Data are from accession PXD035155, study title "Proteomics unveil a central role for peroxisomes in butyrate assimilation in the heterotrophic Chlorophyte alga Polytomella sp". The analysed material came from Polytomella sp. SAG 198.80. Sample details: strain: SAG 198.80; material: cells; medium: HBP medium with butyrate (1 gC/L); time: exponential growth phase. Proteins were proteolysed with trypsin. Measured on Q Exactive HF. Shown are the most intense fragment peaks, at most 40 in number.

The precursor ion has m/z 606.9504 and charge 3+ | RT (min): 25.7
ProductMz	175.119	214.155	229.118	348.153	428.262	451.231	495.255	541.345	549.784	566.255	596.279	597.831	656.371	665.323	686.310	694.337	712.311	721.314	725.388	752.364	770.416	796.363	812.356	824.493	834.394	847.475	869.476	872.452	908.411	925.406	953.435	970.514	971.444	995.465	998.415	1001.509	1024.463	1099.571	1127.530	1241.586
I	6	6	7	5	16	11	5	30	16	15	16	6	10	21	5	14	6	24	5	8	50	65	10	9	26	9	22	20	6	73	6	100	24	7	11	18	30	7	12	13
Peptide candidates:
- IDAMFNGVHINSTEDR, probability 90%
Modified residues: none
Chemical formula: C76H119N23O27S
Theoretical neutral mass: 1817.8366 Da
Mass error: -4.0 ppm
Explained intensity: 16%
Bond coverage: 7 of 15
Precursor neutral mass: 1817.829 Da
Order taken from the database: I1-D2, A3-F5, G7-V8, N11-D15
Annotated peaks: y7 at 834.394, y8 at 971.444, y6 at 721.314, y11 at 1241.586, y10 at 1127.530, b2 at 229.118, y8-H2O at 953.435, y1 at 175.119, y12-NH3++ at 686.310